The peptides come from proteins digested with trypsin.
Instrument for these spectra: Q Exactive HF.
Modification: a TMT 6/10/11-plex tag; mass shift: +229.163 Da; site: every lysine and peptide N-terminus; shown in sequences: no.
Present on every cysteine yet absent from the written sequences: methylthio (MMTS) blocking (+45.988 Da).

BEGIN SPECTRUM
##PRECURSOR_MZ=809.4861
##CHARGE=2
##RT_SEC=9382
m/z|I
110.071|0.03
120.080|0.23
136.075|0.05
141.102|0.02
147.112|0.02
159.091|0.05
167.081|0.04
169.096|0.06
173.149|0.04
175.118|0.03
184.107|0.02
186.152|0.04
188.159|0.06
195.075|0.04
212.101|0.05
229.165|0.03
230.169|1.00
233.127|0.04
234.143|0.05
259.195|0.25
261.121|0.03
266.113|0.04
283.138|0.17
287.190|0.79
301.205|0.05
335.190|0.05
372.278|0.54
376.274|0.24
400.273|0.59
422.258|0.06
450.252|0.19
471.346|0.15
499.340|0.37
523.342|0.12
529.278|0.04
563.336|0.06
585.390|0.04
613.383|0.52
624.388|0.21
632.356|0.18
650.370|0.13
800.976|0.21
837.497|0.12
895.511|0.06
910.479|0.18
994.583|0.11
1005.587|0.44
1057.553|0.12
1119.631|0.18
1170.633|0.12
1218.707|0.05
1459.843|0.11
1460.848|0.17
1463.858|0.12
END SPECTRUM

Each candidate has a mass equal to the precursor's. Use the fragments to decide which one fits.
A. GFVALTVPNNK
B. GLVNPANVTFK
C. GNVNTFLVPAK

B - GLVNPANVTFK. How many b and y ions does each candidate match? 2 for A, 13 for B and 2 for C.

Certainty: 0.99
Peak identities:
376.274 → y1
523.342 → y2
624.388 → y3
837.497 → y5
1005.587 → y7
1119.631 → y8
1218.707 → y9
287.190 → b1
400.273 → b2
499.340 → b3
613.383 → b4
895.511 → b7
994.583 → b8
259.195 → a1
372.278 → a2
471.346 → a3
585.390 → a4
800.976 → parent-NH3(2+)
141.102 → internal PA-CO
169.096 → internal PA
184.107 → internal NP-CO
212.101 → internal NP
283.138 → internal NPA
120.080 → immonium F
230.169 → cleaved tag